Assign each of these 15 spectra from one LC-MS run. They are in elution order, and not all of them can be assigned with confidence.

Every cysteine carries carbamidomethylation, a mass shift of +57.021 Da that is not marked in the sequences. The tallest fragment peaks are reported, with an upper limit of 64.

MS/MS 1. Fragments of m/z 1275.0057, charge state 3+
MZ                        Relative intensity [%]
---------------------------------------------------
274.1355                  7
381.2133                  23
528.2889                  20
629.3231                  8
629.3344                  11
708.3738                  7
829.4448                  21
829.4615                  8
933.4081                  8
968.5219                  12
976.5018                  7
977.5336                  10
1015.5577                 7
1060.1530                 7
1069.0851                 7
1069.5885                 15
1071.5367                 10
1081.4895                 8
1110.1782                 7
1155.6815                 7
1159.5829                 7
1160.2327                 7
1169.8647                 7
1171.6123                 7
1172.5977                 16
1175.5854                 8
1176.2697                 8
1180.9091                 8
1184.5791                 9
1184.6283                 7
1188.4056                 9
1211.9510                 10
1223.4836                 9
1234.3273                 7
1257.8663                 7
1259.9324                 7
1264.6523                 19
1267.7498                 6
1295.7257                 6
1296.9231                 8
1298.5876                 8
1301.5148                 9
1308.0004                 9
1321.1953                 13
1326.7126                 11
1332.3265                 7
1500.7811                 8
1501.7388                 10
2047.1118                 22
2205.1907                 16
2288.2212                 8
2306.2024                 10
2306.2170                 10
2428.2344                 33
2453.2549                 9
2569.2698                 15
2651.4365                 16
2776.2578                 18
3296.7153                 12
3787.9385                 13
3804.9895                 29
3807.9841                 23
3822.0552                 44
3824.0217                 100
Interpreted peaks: {"381.2133": "y3", "528.2889": "y4", "629.3344": "y5", "829.4448": "y7", "1071.5367": "y9", "1172.5977": "y10", "1500.7811": "y13", "1264.6523": "y23²⁺", "1321.1953": "y24²⁺", "1184.6283": "y32³⁺", "1295.7257": "b12", "2651.4365": "b25", "2306.2170": "b22-NH3", "1267.7498": "a12"}
Top hit: TIGNITLQQNVIVLNDQ[Deamidated]SIASVSQITNQSLTFAYK [long shot, 35%]; TIGNITLQQNVIVLN[Deamidated]DQSIASVSQITNQSLTFAYK [long shot, 30%]; TIGNITLQQNVIVLNDQSIASVSQ[Deamidated]ITNQSLTFAYK [long shot, 10%]; TIGNITLQQNVIVLNDQSIASVSQITNQSLTFAYK via the M+1 peak [long shot, 5%]
Observed mass: 3821.995 Da

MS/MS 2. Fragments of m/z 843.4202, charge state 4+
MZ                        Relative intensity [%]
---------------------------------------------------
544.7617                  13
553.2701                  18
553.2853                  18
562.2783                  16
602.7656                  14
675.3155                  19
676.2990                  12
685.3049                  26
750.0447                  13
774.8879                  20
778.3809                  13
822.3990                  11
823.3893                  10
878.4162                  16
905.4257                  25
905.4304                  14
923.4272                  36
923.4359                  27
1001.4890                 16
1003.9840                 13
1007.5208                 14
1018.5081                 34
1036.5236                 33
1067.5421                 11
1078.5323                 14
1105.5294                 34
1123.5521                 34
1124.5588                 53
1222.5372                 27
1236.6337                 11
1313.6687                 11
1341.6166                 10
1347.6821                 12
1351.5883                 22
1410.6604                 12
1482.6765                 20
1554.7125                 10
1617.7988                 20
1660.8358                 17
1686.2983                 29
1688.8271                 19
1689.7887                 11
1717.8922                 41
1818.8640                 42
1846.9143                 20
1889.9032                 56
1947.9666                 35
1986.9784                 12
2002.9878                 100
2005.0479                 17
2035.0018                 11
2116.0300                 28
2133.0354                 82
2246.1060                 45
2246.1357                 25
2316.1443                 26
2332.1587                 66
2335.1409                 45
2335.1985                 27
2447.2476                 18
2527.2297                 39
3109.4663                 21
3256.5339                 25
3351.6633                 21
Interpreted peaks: {"1313.6687": "y11", "1660.8358": "y14", "1717.8922": "y15", "1846.9143": "y16", "1947.9666": "y17", "2447.2476": "y22", "675.3155": "b6", "822.3990": "b7", "923.4359": "b8", "1036.5236": "b9", "1123.5521": "b10", "562.2783": "b10²⁺", "1236.6337": "b11", "1986.9784": "y18-H2O", "2116.0300": "y19-H2O", "2316.1443": "y21-H2O", "905.4257": "b8-H2O", "1018.5081": "b9-H2O", "1105.5294": "b10-H2O", "553.2701": "b10-H2O²⁺", "1347.6821": "b12-H2O", "1124.5588": "b10 iso1"}
Top hit: FREAGNFTISLEGTEGLFSN[Deamidated]GQAIYLYDKK via the M+1 peak [long shot, 35%]
Observed mass: 3369.652 Da (M+1 peak)

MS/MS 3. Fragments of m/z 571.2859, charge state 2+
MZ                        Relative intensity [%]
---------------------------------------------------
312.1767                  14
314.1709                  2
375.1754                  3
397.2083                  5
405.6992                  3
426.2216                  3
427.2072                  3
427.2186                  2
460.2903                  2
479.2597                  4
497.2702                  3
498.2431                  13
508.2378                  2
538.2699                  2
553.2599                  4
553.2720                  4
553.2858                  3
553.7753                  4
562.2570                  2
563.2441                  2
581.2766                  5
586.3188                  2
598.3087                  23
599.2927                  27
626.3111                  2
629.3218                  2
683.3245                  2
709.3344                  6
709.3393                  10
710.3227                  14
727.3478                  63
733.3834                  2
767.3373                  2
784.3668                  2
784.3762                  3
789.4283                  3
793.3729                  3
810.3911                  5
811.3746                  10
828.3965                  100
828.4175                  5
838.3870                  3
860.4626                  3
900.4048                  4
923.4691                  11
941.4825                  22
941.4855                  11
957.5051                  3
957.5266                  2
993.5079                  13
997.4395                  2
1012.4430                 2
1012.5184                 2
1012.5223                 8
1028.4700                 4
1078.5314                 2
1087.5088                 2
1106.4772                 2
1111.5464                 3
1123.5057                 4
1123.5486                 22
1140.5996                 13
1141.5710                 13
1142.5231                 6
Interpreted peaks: {"312.1767": "y2", "427.2072": "y3", "498.2431": "y4", "599.2927": "y5", "727.3478": "y6", "828.3965": "y7", "941.4825": "y8", "1012.5184": "y9", "314.1709": "b3", "581.2766": "y5-H2O", "709.3393": "y6-H2O", "710.3227": "y6-NH3", "810.3911": "y7-H2O", "811.3746": "y7-NH3", "405.6992": "y7-H2O²⁺", "923.4691": "y8-H2O", "397.2083": "b4-H2O", "626.3111": "b6-H2O"}
Top hit: EALTQTAN[Deamidated]HR [very likely, 95%]
Observed mass: 1140.557 Da | Residues the ladder does not order: H9-R10

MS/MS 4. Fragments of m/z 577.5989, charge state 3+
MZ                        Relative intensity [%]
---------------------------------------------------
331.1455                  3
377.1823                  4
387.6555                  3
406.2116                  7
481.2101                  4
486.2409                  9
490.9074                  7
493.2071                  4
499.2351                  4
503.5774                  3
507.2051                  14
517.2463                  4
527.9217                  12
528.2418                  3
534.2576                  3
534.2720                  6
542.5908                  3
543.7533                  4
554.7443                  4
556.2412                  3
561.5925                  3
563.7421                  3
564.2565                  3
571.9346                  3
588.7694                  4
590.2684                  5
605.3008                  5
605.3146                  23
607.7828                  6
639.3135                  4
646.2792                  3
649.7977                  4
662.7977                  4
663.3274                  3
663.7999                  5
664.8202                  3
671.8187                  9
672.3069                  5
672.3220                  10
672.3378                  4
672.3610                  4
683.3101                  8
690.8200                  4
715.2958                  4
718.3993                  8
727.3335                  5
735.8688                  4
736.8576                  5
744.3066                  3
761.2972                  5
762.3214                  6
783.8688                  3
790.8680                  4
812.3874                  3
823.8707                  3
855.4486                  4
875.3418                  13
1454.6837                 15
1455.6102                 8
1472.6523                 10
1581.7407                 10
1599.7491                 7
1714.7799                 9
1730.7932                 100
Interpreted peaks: {"406.2116": "y3", "534.2720": "y4", "605.3008": "y5", "718.3993": "y6", "855.4486": "y7", "607.7828": "y10²⁺", "671.8187": "y11²⁺", "490.9074": "y12³⁺", "1599.7491": "y13", "517.2463": "b4", "646.2792": "b5", "507.2051": "b8²⁺", "563.7421": "b9²⁺", "534.2576": "y9-H2O²⁺", "727.3335": "y12-NH3²⁺", "1581.7407": "y13-H2O", "499.2351": "b4-H2O", "554.7443": "b9-H2O²⁺", "590.2684": "b10-H2O²⁺", "571.9346": "precursor-NH3³⁺", "1730.7932": "precursor", "331.1455": "AQM internal", "672.3220": "y11²⁺ iso1"}
Top hit: MQ[Deamidated]QKEDDHLAQMQK [toss-up, 50%]; MQQ[Deamidated]KEDDHLAQMQK [long shot, 30%]
Positional isomers that this scan does not fully resolve.
Observed mass: 1729.775 Da

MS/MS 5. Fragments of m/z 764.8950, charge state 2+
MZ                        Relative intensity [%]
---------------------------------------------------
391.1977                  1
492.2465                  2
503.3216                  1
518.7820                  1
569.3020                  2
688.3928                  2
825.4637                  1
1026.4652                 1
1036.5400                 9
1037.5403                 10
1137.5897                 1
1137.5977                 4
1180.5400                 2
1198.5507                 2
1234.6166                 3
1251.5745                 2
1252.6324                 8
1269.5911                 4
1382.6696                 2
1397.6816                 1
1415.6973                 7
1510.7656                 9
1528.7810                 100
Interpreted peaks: {"503.3216": "y5", "688.3928": "y7", "825.4637": "y8", "1036.5400": "y10", "518.7820": "y10²⁺", "1137.5977": "y11", "569.3020": "y11²⁺", "1252.6324": "y12", "1415.6973": "y13", "1026.4652": "b9", "1198.5507": "b11", "1269.5911": "b12", "1382.6696": "b13", "1234.6166": "y12-H2O", "1397.6816": "y13-H2O", "1180.5400": "b11-H2O", "1251.5745": "b12-H2O", "1528.7810": "precursor", "1037.5403": "y10 iso1"}
Top hit: IYN[Deamidated]TPNHANATAIK [likely, 80%]; IYNTPN[Deamidated]HANATAIK [long shot, 20%]
Positional isomers that this scan does not fully resolve.
Observed mass: 1527.775 Da

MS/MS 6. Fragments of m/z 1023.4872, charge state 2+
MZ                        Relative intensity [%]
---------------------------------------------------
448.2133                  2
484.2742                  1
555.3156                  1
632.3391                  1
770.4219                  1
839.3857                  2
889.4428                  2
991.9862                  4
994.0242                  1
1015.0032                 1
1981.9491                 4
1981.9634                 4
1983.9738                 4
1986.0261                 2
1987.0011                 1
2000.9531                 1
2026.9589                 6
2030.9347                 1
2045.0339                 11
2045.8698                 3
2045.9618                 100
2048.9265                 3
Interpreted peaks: {"448.2133": "y4", "632.3391": "y6", "889.4428": "y9", "484.2742": "b5", "555.3156": "b6", "2045.9618": "precursor"}
Top hit: LEAAVAQSEQ[Deamidated]Q[Deamidated]GEAALSDAR [long shot, 20%]; LEAAVAQSEQ[Deamidated]QGEAALSDAR via the M+1 peak [long shot, 20%]; LEAAVAQSEQQ[Deamidated]GEAALSDAR via the M+1 peak [long shot, 20%]; LEAAVAQ[Deamidated]SEQ[Deamidated]QGEAALSDAR [long shot, 15%]
Observed mass: 2044.960 Da

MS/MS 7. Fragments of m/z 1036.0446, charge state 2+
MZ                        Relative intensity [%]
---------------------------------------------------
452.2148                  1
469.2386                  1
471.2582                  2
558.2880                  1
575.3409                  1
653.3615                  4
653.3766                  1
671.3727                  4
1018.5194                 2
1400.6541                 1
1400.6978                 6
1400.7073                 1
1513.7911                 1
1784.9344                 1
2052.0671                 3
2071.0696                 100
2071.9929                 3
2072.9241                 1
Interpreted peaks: {"575.3409": "y5", "1018.5194": "y9", "1400.6978": "y13", "1513.7911": "y14", "1784.9344": "y17", "471.2582": "b5", "558.2880": "b6", "671.3727": "b7", "653.3615": "b7-H2O", "2071.0696": "precursor"}
Top hit: TGQLASIPIGDN[Deamidated]GRN[Deamidated]SIEVK [toss-up, 55%]; TGQLASIPIGDN[Deamidated]GR[Deamidated]NSIEVK [long shot, 25%]; TGQLASIPIGDNGR[Deamidated]N[Deamidated]SIEVK [long shot, 5%]
Positional isomers that this scan does not fully resolve.
Observed mass: 2070.075 Da

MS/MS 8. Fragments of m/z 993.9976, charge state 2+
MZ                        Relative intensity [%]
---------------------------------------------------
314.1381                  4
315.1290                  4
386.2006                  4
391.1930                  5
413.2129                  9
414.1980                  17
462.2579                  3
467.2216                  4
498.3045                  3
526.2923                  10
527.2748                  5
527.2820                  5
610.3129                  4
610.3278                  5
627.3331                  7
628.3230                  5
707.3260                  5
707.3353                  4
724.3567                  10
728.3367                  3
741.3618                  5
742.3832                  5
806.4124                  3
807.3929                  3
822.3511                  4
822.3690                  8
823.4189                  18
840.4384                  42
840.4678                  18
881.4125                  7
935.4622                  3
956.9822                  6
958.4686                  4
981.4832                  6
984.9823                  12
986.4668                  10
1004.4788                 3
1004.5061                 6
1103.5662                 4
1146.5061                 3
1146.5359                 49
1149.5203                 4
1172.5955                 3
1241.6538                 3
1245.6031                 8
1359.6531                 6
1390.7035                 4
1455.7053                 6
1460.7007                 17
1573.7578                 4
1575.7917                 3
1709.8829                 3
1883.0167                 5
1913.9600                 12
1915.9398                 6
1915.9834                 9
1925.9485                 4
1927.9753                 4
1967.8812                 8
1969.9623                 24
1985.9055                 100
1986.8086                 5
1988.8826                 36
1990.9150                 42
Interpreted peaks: {"462.2579": "y4", "707.3353": "y6", "822.3690": "y7", "935.4622": "y8", "1146.5359": "y10", "1245.6031": "y11", "1359.6531": "y12", "1460.7007": "y13", "1573.7578": "y14", "1915.9398": "y17", "958.4686": "y17²⁺", "315.1290": "b3", "414.1980": "b4", "527.2820": "b5", "628.3230": "b6", "742.3832": "b7", "610.3129": "b6-H2O", "724.3567": "b7-H2O", "823.4189": "b8-H2O", "386.2006": "a4", "984.9823": "precursor-H2O²⁺"}
Top hit: ANQ[Deamidated]VITNVPNIDMNSDLK [toss-up, 60%]; AN[Deamidated]QVITNVPNIDMNSDLK [toss-up, 40%]
Positional isomers that this scan does not fully resolve.
Observed mass: 1985.981 Da

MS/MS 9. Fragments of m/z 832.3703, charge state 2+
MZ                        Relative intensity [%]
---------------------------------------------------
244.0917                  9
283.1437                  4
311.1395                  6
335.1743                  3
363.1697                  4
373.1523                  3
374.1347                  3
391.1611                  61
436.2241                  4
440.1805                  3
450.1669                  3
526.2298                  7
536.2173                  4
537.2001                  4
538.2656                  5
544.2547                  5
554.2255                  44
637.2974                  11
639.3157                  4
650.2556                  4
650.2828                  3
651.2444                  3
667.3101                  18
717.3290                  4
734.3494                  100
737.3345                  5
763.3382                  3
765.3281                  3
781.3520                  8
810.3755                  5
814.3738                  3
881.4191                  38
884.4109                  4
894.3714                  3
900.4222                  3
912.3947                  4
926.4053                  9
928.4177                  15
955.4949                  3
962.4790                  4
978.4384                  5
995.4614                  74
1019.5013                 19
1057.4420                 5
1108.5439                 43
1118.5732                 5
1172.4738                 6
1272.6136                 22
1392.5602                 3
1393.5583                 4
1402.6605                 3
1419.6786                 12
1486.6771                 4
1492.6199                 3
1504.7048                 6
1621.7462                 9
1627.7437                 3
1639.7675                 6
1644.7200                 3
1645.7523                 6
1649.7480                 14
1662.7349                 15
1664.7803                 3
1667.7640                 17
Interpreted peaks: {"335.1743": "y3", "436.2241": "y4", "637.2974": "y6", "734.3494": "y7", "881.4191": "y8", "244.0917": "b2", "391.1611": "b3", "554.2255": "b4", "667.3101": "b5", "717.3290": "y7-NH3", "978.4384": "y9-H2O", "373.1523": "b3-H2O", "374.1347": "b3-NH3", "536.2173": "b4-H2O", "537.2001": "b4-NH3", "650.2828": "b5-NH3", "363.1697": "a3", "526.2298": "a4", "639.3157": "a5", "283.1437": "FY-CO internal", "311.1395": "FY internal", "440.1805": "EFY internal"}
Top hit: NEFYIN[Deamidated]FPSNTMGK via the M+1 peak [very likely, 90%]
Observed mass: 1662.726 Da (M+1 peak) | Residues the ladder does not order: N1-E2, S9-N10, M12-K14

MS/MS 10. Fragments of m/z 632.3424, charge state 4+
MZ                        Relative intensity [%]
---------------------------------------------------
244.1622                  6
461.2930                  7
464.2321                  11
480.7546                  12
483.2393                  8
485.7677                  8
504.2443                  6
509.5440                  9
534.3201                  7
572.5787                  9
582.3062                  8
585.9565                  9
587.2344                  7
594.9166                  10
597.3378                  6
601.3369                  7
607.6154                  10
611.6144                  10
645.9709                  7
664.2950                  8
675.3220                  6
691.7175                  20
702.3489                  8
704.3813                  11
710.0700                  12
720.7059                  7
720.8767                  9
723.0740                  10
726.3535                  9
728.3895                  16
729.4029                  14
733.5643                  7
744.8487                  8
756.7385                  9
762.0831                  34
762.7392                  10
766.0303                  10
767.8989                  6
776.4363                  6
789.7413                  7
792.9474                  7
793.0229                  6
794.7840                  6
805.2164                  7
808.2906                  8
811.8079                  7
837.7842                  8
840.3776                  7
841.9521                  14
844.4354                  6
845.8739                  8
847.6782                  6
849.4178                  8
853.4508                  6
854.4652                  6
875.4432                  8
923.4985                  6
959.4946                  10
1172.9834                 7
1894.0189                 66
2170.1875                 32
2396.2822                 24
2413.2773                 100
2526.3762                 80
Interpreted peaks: none
Top hit: unknown
Observed mass: 2525.340 Da

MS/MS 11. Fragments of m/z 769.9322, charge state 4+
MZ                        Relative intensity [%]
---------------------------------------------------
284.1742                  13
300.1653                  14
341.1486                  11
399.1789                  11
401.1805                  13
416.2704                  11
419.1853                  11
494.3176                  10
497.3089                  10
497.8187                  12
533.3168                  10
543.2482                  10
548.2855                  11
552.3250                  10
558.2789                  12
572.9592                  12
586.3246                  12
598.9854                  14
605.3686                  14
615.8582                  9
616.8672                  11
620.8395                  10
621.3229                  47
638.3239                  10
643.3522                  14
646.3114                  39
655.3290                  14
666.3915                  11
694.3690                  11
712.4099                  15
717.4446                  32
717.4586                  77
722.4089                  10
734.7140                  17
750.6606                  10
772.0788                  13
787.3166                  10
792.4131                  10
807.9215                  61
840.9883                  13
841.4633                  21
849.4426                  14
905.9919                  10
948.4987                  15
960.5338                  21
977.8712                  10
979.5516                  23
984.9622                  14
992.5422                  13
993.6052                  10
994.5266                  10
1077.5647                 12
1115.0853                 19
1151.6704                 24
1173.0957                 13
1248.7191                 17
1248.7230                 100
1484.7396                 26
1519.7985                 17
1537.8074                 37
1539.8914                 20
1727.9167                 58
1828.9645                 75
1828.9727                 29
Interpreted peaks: {"717.4446": "y6", "993.6052": "y8", "497.3089": "y8²⁺", "1151.6704": "y10", "1248.7191": "y11", "621.3229": "b5", "960.5338": "b8", "643.3522": "b11²⁺", "807.9215": "b14²⁺", "1727.9167": "b15", "1828.9727": "b16", "615.8582": "y11-H2O²⁺", "666.3915": "y12-H2O²⁺", "905.9919": "b16-H2O²⁺", "1115.0853": "b20-H2O²⁺", "341.1486": "Q[Deamidated]PN internal", "655.3290": "PIDISE internal"}
Top hit: KSIYQ[Deamidated]PNKPIDISELTPGTYILTIKDK [very likely, 85%]
Observed mass: 3075.700 Da | Residues the ladder does not order: K1-Q5, P6-K8, P9-D11, I12-E14, G18-T19, Y20-I21, L22-K27

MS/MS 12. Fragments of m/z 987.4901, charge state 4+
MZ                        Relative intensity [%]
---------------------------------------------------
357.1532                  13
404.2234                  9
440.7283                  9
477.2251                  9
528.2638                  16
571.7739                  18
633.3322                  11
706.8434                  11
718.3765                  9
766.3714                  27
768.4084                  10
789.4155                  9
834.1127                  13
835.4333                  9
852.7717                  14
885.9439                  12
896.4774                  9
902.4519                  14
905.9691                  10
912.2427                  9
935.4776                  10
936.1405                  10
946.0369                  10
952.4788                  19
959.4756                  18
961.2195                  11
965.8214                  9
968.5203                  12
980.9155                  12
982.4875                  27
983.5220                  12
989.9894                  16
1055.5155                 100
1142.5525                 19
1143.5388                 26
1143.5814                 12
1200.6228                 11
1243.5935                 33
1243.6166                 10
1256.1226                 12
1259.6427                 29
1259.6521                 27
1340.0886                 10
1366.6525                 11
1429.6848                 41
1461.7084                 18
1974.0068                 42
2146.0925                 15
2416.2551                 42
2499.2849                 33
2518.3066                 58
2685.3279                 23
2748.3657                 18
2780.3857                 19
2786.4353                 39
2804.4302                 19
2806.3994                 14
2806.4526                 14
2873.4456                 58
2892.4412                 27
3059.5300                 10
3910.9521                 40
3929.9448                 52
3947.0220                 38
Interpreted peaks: {"1055.5155": "y9", "528.2638": "y9²⁺", "1142.5525": "y10", "571.7739": "y10²⁺", "1243.5935": "y11", "1429.6848": "y12", "1366.6525": "b13", "2146.0925": "b21", "2518.3066": "b25", "1259.6427": "b25²⁺", "2892.4412": "b28", "404.2234": "y3-NH3", "768.4084": "y6-H2O", "1143.5814": "b23-H2O²⁺", "1200.6228": "b24-NH3²⁺"}
Top hit: LRPCN[Deamidated]TTVPGAPTVSGITHNAASITWTSPGDTTYFVR [long shot, 20%]; LRPCNTTVPGAPTVSGITHN[Deamidated]AASITWTSPGDTTYFVR [long shot, 15%]; LR[Deamidated]PCNTTVPGAPTVSGITHNAASITWTSPGDTTYFVR [long shot, 5%]
Positional isomers that this scan does not fully resolve.
Observed mass: 3945.931 Da

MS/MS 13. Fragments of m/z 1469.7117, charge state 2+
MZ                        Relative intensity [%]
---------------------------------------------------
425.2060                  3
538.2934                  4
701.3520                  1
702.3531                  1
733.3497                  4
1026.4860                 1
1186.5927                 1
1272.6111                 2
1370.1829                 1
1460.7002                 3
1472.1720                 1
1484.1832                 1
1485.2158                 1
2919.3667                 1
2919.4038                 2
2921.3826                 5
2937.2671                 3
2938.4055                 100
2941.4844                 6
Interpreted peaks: {"425.2060": "y3", "538.2934": "y4", "701.3520": "y5", "1272.6111": "y11", "733.3497": "b7", "1460.7002": "precursor-H2O²⁺", "2938.4055": "precursor"}
Top hit: EAGNFTISLEGTEGLFSN[Deamidated]GQAIYLYDK [toss-up, 45%]; EAGNFTISLEGTEGLFSNGQ[Deamidated]AIYLYDK [long shot, 10%]
Positional isomers that this scan does not fully resolve.
Observed mass: 2937.409 Da

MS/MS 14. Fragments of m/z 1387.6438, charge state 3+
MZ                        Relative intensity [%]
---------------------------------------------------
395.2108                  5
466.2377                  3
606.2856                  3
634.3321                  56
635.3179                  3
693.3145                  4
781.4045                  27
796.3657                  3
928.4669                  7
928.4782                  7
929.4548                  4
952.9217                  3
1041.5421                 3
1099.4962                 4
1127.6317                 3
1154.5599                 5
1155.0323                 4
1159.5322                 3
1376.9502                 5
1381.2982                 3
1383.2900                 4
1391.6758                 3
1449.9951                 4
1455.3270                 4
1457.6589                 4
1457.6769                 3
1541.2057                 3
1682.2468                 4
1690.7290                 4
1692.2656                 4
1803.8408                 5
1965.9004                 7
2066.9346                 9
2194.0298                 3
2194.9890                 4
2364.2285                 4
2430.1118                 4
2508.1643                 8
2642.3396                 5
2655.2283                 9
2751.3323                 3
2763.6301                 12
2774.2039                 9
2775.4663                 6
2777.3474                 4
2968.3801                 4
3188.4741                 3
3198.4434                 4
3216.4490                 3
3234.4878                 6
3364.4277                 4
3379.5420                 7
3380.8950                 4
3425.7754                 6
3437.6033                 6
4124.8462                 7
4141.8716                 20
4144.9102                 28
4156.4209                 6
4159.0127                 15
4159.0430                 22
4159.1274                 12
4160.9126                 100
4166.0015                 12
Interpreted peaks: {"395.2108": "y3", "466.2377": "y4", "634.3321": "y6", "781.4045": "y7", "928.4669": "y8", "1041.5421": "y9", "2066.9346": "y18", "2194.9890": "y19", "1154.5599": "y20²⁺", "1541.2057": "y28²⁺", "606.2856": "b6", "693.3145": "b7", "1965.9004": "b20", "3379.5420": "b32", "1381.2982": "precursor-H2O³⁺"}
Top hit: SNVGTFSTGLDDPTNFGAALQYTCTNNGNTLFFPAAGYR via the M+1 peak [toss-up, 60%]; SNVGTFSTGLDDPTNFGAALQ[Deamidated]YTCTNNGNTLFFPAAGYR [long shot, 10%]; SNVGTFSTGLDDPTNFGAALQYTCTNN[Deamidated]GNTLFFPAAGYR [long shot, 10%]
Observed mass: 4159.910 Da (M+1 peak)

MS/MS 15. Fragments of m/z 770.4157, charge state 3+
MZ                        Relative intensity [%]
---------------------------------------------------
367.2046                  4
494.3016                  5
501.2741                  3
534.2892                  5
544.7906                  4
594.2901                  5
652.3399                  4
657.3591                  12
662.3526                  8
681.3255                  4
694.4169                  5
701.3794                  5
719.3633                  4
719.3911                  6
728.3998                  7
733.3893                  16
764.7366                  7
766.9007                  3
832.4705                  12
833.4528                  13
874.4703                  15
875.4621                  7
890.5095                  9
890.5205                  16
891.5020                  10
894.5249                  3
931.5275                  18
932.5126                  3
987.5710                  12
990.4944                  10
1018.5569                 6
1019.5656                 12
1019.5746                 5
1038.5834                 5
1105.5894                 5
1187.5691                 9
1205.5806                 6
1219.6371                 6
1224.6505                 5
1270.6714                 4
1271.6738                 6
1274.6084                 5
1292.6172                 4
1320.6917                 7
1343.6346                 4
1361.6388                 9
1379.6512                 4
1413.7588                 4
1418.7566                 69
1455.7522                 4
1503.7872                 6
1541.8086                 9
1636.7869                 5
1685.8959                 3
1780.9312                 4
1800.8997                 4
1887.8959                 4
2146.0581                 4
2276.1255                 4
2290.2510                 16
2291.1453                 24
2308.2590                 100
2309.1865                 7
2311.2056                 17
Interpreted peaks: {"694.4169": "y6", "894.5249": "y8", "1038.5834": "y10", "1224.6505": "y12", "1418.7566": "y14", "766.9007": "y15²⁺", "1105.5894": "y21²⁺", "891.5020": "b8", "1271.6738": "b12", "652.3399": "y13-H2O²⁺", "701.3794": "y14-NH3²⁺", "874.4703": "b8-NH3", "764.7366": "precursor-NH3³⁺"}
Top hit: VKVQ[Deamidated]HIANPPADGSSIAYTLVK [toss-up, 45%]; VKVQHIANPPADGSSIAYTLVK via the M+1 peak [long shot, 30%]
The extra dalton could be deamidation or an isotope peak.
Observed mass: 2308.225 Da

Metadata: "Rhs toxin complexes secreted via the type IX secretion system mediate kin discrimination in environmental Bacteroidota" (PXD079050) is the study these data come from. Source species: Chryseobacterium nematophagum. The sample: material: culture supernatant (secreted proteins); genotype: wild type; time: overnight culture; extract: TCA precipitation. Enzymatic digestion was performed using trypsin. Mass spectrometer used: timsTOF HT.